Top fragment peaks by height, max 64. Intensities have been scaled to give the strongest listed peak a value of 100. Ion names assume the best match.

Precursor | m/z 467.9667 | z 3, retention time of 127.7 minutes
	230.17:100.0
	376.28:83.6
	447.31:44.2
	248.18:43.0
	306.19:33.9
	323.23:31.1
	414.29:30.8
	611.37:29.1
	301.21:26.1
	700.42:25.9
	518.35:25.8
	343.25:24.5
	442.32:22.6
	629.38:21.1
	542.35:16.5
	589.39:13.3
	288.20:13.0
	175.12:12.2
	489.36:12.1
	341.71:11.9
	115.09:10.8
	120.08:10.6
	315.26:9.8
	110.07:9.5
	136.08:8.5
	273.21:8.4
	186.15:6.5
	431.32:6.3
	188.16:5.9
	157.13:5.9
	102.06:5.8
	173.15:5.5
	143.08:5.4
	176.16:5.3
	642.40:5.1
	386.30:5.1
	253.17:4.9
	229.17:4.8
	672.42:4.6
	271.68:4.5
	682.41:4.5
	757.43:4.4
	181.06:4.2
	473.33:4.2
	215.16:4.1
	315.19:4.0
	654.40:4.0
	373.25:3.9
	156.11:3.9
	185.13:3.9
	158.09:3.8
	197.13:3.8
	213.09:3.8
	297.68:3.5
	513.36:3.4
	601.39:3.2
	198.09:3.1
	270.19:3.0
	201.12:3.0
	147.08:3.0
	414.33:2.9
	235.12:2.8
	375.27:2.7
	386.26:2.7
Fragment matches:
* 230.17 = intact tag
* 376.28 = y1
* 447.31 = y2
* 414.29 = b2
* 611.37 = b4-H2O
* 301.21 = b1
* 700.42 = b5
* 518.35 = y3
* 629.38 = b4
* 542.35 = b3
* 589.39 = y4
* 273.21 = a1
* 386.30 = a2
* 672.42 = a5
* 682.41 = b5-H2O
* 601.39 = a4
What it could be:
#1 (+229.16)-ALQSALAAAK(+229.16), probability 99%
Modifications: a TMT 6/10/11-plex tag on the N-terminus and a TMT 6/10/11-plex tag on K10
Molecular formula: C57[13C]8H114N14[15N]2O17
Calculated mass: 1400.8757 Da
Mass error: +1.8 ppm
Share of listed intensity explained: 53%
Cleavages seen: 9 of 9
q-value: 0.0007

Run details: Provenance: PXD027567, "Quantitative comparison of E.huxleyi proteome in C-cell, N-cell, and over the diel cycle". Taxonomy: Emiliania huxleyi. The protease used was trypsin. Instrument and fragmentation method: Q Exactive HF, HCD.